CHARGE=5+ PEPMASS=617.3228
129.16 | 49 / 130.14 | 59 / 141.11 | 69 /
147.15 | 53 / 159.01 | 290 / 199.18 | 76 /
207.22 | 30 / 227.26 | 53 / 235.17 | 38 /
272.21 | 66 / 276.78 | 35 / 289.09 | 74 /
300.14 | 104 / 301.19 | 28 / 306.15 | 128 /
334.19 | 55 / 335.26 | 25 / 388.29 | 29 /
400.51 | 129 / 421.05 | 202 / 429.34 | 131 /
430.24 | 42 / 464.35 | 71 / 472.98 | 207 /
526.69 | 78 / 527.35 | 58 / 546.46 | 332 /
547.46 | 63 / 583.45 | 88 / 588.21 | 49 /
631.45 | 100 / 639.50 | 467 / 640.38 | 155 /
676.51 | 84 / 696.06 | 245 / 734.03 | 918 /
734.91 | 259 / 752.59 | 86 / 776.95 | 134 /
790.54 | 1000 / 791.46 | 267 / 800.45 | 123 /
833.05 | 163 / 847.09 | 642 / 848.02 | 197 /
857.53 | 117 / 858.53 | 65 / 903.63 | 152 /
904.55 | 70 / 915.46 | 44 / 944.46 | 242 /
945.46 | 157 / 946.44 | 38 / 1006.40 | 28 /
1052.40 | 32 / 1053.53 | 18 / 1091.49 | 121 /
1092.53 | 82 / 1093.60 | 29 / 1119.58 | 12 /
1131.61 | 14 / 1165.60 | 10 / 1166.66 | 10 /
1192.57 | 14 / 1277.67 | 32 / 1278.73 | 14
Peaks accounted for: 147.15 y1, 388.29 y3, 857.53 y8, 429.34 y8²⁺, 944.46 y9, 472.98 y9²⁺, 1091.49 y10, 546.46 y10²⁺, 1277.67 y11, 639.50 y11²⁺, 696.06 y12²⁺, 752.59 y13²⁺, 588.21 b5, 915.46 b8, 1052.40 b9, 526.69 b9²⁺, 1165.60 b10, 583.45 b10²⁺, 676.51 b12²⁺, 734.03 b13²⁺, 790.54 b14²⁺, 847.09 b15²⁺, 903.63 b16²⁺, 130.14 y1-NH3, 800.45 y7 or b7, 159.01 imm(W), 858.53 y8 isotope, 945.46 y9 isotope, 1053.53 b9 isotope, 1092.53 y10 isotope, 1278.73 y11 isotope
Possible peptides:
1) RNETSVIDHIGEDLLIWFSGPGEEKLK - 0.99
Molecular formula: C138H216N36O44; Theoretical neutral mass: 3081.5771 Da; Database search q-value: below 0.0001; Taxon: Mus musculus; Precursor neutral mass: 3081.578 Da

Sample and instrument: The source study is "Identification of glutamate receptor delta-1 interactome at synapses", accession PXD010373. The sample originates from Mus musculus. The study maps proteins that bind the glutamate receptor delta-1 (GluD1) at developing synapses, to explain how it organises inhibitory synapses. GluD1 was immunoprecipitated from synaptic membrane fractions of postnatal day 15 mouse brains in three independent replicates, each compared with a control pull-down using total rabbit IgG. Conditions of this sample: strain: Swiss; material: brain synaptic membrane fraction; time: postnatal day 15; extract: immunoprecipitation, on-bead tryptic digest. Digestion was done with trypsin. How were the spectra acquired? On Orbitrap Fusion Lumos, using HCD. Fragments were measured at unit resolution, so match them within 0.5 m/z.